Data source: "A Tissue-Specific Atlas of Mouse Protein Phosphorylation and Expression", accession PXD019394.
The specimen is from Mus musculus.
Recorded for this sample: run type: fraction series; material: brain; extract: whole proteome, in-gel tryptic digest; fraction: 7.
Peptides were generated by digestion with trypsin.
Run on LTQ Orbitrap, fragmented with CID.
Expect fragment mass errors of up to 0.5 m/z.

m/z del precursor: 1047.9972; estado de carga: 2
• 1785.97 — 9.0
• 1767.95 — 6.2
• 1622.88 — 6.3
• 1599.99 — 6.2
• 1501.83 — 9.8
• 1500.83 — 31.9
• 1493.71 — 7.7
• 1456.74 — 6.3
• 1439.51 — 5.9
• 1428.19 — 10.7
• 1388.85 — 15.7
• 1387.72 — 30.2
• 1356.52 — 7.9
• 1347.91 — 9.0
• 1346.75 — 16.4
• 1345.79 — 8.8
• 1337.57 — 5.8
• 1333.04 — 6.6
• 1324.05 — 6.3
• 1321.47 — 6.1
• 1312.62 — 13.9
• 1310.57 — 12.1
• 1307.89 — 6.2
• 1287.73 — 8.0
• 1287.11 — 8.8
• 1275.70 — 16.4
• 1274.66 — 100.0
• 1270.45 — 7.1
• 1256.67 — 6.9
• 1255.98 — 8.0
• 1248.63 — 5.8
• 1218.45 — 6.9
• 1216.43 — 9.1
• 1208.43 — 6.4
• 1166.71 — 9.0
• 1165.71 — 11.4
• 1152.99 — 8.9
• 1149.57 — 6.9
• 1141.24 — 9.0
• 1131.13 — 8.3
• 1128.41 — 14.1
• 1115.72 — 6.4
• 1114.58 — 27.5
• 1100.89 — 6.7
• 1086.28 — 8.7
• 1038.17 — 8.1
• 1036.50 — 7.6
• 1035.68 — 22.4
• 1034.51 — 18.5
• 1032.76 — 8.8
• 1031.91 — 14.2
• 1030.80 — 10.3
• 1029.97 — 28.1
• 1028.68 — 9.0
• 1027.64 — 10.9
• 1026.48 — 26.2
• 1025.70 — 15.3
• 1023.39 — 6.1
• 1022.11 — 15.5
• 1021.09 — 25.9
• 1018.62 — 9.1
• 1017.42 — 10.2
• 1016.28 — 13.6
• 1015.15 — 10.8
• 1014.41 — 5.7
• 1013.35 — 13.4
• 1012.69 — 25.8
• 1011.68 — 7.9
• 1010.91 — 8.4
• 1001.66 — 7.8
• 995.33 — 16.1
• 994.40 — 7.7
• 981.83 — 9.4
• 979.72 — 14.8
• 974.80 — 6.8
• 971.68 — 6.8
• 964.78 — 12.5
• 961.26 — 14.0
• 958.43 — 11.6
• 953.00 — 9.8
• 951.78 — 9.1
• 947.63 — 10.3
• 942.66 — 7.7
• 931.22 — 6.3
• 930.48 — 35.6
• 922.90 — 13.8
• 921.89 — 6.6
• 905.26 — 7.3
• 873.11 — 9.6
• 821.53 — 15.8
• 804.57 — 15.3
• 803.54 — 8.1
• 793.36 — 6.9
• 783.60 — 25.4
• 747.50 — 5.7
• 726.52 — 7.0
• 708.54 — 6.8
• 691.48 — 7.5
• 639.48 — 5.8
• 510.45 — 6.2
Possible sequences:
#1 YNSMVLIC(+57.02)ALM(+15.99)GSESLYK (confidence 99%)
PTMs: carbamidomethylation on C8 and oxidation on M11
Chemical formula: C91H147N21O29S3
Monoisotopic mass: 2093.9836 Da
Mass error: -1.8 ppm
Matched intensity: 36%
Residues the ladder does not order: Y1-M4, A9-L10, S15-L16, Y17-K18
Interpreted peaks: 510.45 [y4] | 639.48 [y5] | 726.52 [y6] | 783.60 [y7] | 930.48 [y8] | 1114.58 [y10] | 1274.66 [y11] | 1387.72 [y12] | 1500.83 [y13] | 1599.99 [y14] | 821.53 [b7] | 1165.71 [b10] | 1312.62 [b11] | 1456.74 [b13] | 1785.97 [b16] | 1256.67 [y11-18] | 691.48 [b6-17] | 803.54 [b7-18] | 1034.51 [b9-18] | 1767.95 [b16-18] | 1115.72 [y10 13C] | 1166.71 [b10 13C] | 1275.70 [y11 13C] | 1388.85 [y12 13C] | 1501.83 [y13 13C]